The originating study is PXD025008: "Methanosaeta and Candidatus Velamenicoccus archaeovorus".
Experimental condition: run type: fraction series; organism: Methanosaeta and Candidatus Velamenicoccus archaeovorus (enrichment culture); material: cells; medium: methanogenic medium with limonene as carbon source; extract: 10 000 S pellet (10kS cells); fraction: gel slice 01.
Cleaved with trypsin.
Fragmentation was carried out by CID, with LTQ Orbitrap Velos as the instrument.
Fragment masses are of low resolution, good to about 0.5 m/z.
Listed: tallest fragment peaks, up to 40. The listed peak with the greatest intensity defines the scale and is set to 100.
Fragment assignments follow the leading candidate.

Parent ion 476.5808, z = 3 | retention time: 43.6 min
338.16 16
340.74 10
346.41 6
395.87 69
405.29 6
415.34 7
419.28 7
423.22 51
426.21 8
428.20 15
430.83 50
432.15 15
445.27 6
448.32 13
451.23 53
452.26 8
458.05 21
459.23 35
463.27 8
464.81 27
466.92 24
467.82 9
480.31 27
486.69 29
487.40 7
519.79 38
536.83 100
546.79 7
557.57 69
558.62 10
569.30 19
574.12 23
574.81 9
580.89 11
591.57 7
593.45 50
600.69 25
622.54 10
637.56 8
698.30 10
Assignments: 338.16: b3-H2O | 395.87: y9+++ | 423.22: y6++ | 432.15: y3 | 480.31: y7++ | 536.83: y8++ | 569.30: y4 | 593.45: y9++ | 698.30: y5
Assignment: EILINFEHQER
Estimated confidence: 99%
PTMs: none | Precursor mass error: +0.1 ppm | Explained intensity: 39% | Bonds covered: 7 of 10 | Measured neutral mass: 1426.721 Da